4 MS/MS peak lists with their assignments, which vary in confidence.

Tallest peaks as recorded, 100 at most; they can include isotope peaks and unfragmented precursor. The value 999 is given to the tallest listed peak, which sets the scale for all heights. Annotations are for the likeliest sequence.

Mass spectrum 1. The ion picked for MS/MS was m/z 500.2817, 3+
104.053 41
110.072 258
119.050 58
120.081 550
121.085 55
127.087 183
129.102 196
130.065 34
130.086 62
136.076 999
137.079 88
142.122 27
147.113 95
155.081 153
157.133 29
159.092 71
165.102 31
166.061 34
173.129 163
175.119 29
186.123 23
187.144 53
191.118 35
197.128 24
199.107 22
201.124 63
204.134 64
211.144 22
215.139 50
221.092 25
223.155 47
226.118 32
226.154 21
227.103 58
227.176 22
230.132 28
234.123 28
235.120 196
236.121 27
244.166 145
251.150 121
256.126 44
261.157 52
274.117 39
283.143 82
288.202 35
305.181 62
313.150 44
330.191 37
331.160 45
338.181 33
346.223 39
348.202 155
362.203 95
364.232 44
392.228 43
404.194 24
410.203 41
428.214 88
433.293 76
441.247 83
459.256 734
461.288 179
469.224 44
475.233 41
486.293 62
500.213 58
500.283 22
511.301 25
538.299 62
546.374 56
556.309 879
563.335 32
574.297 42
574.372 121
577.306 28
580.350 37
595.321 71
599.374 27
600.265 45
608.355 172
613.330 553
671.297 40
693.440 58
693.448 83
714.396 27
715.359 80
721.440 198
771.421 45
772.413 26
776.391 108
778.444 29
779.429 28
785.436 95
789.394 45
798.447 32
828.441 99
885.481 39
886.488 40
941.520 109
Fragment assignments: none made
Rank 1: not identified

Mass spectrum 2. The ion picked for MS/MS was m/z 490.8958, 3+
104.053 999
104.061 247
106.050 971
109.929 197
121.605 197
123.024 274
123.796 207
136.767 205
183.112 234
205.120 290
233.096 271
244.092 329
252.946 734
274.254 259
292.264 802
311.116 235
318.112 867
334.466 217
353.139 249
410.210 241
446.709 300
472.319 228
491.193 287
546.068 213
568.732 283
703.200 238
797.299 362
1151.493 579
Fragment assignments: none made
Rank 1: no reliable match

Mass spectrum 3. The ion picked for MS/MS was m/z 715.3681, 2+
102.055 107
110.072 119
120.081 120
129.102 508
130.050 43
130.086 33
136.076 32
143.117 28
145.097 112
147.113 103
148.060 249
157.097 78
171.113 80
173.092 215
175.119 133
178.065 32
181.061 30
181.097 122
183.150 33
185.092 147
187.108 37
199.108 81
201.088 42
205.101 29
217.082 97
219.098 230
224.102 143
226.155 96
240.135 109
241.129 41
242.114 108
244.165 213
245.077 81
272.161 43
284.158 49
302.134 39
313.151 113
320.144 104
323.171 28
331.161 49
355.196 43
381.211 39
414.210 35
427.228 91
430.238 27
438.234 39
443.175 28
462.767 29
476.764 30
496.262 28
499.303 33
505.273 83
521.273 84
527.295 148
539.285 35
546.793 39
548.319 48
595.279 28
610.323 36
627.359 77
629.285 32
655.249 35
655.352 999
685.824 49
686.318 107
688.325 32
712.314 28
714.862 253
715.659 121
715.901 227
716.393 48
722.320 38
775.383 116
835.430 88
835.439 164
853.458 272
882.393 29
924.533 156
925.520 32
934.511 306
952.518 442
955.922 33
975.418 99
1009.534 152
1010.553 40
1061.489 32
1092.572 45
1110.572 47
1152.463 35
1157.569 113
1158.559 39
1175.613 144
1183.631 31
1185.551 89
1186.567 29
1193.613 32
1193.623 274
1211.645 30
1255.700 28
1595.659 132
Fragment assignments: none made
Rank 1: none found

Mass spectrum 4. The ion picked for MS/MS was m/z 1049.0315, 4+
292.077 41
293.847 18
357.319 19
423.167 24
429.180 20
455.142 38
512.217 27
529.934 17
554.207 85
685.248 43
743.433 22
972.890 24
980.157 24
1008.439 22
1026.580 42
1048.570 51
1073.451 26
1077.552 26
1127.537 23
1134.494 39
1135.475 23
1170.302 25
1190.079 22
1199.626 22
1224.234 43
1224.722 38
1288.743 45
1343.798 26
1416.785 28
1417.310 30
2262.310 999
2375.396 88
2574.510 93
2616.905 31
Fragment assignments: b2 = 292.077, y8³⁺ = 293.847, internal C[+57.0215]YV = 423.167, internal MPEA = 429.180, b3 = 455.142, b4 = 554.207, b5 = 685.248, y13-NH3²⁺ = 743.433, y9 = 1026.580, y32³⁺ = 1170.302, y26²⁺ = 1416.785, y20 = 2262.310, y21 = 2375.396, y24 = 2574.510
Rank 1: MC[+57.0215]YVMPEAMTFEEGAAIPITYLTAHLILFHLGNLGLR (very likely, 90%)
Molecular formula: C192H298N46O51S4; Protein match: Enoyl reductase (ER) domain-containing protein (NEMVEDRAFT_v1g86996, A7RMP3)

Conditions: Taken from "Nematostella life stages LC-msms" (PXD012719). The analysed material came from Nematostella vectensis. Digestion of the proteins employed trypsin. Instrument for these spectra: Q Exactive. Peaks come from MaxQuant's processed lists, in which most multiply charged fragments are given as 1+.